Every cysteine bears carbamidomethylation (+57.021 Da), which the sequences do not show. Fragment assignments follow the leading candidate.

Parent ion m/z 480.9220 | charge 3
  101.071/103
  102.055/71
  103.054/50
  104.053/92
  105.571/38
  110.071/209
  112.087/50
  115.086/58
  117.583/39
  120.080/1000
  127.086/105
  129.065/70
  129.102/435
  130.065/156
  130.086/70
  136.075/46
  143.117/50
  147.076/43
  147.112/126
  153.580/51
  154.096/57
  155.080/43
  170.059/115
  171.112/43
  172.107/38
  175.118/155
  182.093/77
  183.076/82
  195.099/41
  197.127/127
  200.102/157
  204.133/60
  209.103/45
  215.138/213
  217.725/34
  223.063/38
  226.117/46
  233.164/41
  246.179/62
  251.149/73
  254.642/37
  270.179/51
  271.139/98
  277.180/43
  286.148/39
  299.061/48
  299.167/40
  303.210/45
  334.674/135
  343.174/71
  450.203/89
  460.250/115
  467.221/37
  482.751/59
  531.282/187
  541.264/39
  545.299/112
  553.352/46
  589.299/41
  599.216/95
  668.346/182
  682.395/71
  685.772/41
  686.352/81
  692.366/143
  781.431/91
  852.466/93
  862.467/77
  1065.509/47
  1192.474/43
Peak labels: 175.118 = y1 | 460.250 = y4 | 531.282 = y5 | 668.346 = y6 | 334.674 = y6++ | 781.431 = y7 | 852.466 = y8 | 589.299 = b5 | 482.751 = b9-NH3++ | 102.055 = a1 | 215.138 = a2 | 271.139 = int(AQA) | 101.071 = Q immonium | 110.071 = H immonium | 112.087 = R-NH3 immonium | 120.080 = F immonium
Matches:
  ELFAQAIHATSPR	99%
Modified residues: none
Theoretical neutral mass: 1439.7521 Da
Error: -5.5 ppm
Matched intensity: 42%
Backbone bonds with an ion: 6 of 12
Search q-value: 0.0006
From protein: Sigma-54 dependent DNA-binding response regulator (NITMOv2_0987, A0A0K2G992)
Measured neutral mass: 1439.744 Da
Stretches of unproven order: E1-Q5, T10-P12

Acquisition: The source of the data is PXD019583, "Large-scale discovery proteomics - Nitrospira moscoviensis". Organism: Nitrospira moscoviensis. Protein cleavage by trypsin. Spectrometer: Q Exactive.